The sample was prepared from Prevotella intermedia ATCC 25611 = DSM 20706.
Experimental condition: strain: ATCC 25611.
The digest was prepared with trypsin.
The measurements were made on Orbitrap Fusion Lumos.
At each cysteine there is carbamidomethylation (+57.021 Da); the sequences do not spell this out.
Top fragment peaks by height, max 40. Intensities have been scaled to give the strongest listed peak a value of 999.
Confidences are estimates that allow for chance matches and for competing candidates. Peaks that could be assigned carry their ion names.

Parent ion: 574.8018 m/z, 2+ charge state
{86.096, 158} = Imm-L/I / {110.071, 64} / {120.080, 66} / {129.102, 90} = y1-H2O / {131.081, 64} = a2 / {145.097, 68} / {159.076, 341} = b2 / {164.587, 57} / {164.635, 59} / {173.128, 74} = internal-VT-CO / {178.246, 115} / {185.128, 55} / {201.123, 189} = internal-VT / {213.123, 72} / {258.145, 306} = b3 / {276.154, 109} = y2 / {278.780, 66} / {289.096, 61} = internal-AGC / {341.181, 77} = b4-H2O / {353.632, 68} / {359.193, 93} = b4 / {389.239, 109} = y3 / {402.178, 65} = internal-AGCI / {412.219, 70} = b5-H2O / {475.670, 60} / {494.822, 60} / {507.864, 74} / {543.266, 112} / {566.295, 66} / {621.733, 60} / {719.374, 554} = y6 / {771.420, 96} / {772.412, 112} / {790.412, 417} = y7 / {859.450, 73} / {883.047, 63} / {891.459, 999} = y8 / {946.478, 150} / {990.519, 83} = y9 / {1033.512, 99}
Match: TGVTAGCIIEK
ID confidence: almost certain
Elemental formula: C48H85N13O17S
Calculated mass: 1147.5907 Da
Precursor error: -1.4 ppm
Backbone bonds with an ion: 6 of 10
Measured neutral mass: 1147.589 Da
Residues whose order the peaks leave open: T1-G2, G6-I8, E10-K11